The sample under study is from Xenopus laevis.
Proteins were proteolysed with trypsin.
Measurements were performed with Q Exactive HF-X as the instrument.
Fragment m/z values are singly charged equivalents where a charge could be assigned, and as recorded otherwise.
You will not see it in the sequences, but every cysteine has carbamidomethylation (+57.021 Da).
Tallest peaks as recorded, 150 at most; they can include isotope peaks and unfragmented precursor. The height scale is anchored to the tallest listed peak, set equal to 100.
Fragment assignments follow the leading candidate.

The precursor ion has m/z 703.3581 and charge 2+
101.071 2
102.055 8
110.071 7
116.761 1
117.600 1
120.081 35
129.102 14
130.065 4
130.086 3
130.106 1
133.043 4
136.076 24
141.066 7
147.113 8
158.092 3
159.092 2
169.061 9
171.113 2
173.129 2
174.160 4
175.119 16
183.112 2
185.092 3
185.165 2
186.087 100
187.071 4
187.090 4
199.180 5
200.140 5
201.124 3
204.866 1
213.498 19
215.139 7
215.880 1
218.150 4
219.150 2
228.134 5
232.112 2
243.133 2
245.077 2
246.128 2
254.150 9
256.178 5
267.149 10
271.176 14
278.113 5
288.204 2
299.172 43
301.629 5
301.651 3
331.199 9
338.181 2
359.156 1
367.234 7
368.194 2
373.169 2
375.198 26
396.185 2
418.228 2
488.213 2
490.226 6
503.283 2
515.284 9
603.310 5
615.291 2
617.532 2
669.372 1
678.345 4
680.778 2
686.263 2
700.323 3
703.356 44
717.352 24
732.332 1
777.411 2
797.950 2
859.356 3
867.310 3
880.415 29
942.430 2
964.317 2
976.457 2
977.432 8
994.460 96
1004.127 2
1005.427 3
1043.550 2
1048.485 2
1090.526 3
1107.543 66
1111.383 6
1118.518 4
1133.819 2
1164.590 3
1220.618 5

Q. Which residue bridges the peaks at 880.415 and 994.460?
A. The observed gap, 114.045, agrees with the residue mass of asparagine (N), 114.043.

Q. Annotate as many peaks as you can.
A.
| m/z | ion |
|---|---|
| 102.055 | imm. E |
| 136.076 | imm. Y |
| 158.092 | a2 |
| 169.061 | b2-17 |
| 175.119 | y1 |
| 186.087 | b2 |
| 187.071 | internal DA |
| 187.090 | b2+i |
| 200.140 | internal NI-28 |
| 228.134 | internal NI |
| 271.176 | a3 |
| 278.113 | internal NY |
| 299.172 | b3 |
| 375.198 | y3 |
| 490.226 | y4 |
| 603.310 | y5 |
| 700.323 | y6-17 |
| 703.356 | parent(2+) |
| 717.352 | y6 |
| 880.415 | y7 |
| 976.457 | y8-18 |
| 977.432 | y8-17 |
| 994.460 | y8 |
| 1090.526 | y9-17 |
| 1107.543 | y9 |
| 1220.618 | y10 |

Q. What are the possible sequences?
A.
* ANIINYNIDAER (99%)

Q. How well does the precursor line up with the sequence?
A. Since the calculated m/z is 703.3571, the error works out to +1.4 ppm.

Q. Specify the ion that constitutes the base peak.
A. At m/z 186.087 the ion is b2, which denotes the first 2 residues (AN), charge 1+.

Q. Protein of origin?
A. Complement factor I (XELAEV_18009350mg, A0A974I0C0), residues 331 to 342.

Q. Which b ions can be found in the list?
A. b2 and b3.